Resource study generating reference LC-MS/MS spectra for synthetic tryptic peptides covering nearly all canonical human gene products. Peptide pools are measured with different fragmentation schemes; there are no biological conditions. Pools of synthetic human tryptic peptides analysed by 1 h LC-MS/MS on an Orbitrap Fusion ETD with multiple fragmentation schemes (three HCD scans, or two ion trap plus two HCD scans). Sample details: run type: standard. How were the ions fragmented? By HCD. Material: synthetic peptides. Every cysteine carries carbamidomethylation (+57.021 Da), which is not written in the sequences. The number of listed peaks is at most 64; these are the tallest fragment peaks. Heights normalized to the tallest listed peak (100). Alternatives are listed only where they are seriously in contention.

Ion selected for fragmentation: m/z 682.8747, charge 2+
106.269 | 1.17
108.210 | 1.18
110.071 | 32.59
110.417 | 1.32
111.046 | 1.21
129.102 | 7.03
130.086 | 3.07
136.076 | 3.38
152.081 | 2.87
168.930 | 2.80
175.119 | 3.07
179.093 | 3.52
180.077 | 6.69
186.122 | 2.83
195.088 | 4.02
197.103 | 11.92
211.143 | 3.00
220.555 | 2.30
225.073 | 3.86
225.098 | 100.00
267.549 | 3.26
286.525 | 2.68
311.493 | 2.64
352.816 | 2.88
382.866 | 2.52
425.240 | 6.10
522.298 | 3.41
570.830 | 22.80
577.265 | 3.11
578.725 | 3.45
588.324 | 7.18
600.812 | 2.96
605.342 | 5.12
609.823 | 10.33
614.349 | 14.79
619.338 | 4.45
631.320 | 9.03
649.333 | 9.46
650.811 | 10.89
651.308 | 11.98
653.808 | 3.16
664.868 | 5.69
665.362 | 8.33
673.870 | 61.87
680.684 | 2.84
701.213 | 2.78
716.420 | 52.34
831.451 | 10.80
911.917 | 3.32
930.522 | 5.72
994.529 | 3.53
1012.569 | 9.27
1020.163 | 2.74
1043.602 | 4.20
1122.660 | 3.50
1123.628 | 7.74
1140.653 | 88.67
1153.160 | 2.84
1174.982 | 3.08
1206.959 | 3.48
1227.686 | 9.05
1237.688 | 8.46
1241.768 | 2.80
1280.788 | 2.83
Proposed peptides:
* HSPLVDHRLYK (99%)
Calculated mass: 1363.7361 Da
Error: -0.9 ppm
Matched intensity: 75%
Observed mass: 1363.735 Da
Peak labels:
ion	m/z
y5	716.420
y6	831.451
y7	930.522
y8	1043.602
y9	1140.653
y9^2	570.830
y10	1227.686
y10^2	614.349
b2	225.098
b6	649.333
b10^2	609.823
y1-H2O	129.102
y1-NH3	130.086
y9-NH3	1123.628
y10-H2O^2	605.342
b6-H2O	631.320
b10-H2O^2	600.812
a2	197.103
parent-H2O^2	673.870
internal-PL	211.143
internal-PLVD	425.240
imm H	110.071
imm Y	136.076